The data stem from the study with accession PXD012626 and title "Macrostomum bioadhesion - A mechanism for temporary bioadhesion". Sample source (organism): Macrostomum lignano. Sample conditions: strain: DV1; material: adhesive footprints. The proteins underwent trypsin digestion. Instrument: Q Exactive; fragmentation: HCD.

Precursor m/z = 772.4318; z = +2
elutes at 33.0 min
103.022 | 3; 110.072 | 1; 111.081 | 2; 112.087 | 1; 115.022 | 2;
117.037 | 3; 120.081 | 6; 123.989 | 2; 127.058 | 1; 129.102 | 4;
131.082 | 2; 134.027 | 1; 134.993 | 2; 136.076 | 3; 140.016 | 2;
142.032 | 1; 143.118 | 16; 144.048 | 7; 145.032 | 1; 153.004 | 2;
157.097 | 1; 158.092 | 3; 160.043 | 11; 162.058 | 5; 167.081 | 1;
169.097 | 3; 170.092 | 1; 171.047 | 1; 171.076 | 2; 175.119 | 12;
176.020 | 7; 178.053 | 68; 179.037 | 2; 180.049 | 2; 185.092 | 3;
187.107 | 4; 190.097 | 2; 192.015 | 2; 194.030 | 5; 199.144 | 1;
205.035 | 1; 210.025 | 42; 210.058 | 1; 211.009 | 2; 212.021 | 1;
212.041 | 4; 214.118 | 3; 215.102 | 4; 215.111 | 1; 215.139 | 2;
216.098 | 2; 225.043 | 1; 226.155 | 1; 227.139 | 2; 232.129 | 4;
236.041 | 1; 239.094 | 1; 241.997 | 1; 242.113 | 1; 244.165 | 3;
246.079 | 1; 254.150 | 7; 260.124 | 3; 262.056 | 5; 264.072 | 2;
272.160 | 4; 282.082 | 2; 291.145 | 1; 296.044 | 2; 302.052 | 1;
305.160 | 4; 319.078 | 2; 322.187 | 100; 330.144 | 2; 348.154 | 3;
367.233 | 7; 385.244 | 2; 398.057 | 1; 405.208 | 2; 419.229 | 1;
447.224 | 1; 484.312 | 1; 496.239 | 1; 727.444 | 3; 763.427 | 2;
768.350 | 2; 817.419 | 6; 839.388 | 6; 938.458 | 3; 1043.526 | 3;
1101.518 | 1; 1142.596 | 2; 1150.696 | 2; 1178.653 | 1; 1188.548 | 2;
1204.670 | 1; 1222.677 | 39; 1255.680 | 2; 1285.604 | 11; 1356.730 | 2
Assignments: y_1 +R = 175.119, y_2 +F = 322.187, y_7 = 817.419, b_2 +[Carbamidomethyl]-IT = 272.160, b_3 +I = 385.244, b_4 +V = 484.312, b_6 +SR = 727.444, b_11 = 1222.677, y_1-NH3 = 158.092, y_2-NH3 = 305.160, y_9-NH3 = 1043.526, y_10-NH3 = 1142.596, y_11-NH3 = 1255.680, y_12-NH3 = 1356.730, b_2-H2O = 254.150, b_3-H2O = 367.233, b_11-H2O = 1204.670, a_1 = 143.118, a_2 = 244.165, precursor-H2O^2+ = 763.427, PS-CO internal = 157.097, PS-H2O internal = 167.081, VS-H2O internal = 169.097, PS internal = 185.092, VS internal = 187.107, VD internal = 215.102, TI internal = 215.139, PSPVD internal = 496.239, imm. R-NH3 = 112.087, imm. F = 120.081
Putative IDs:
1) [Carbamidomethyl]-ITIVSRPSPVDFR	0.70
Observed mass: 1542.849 Da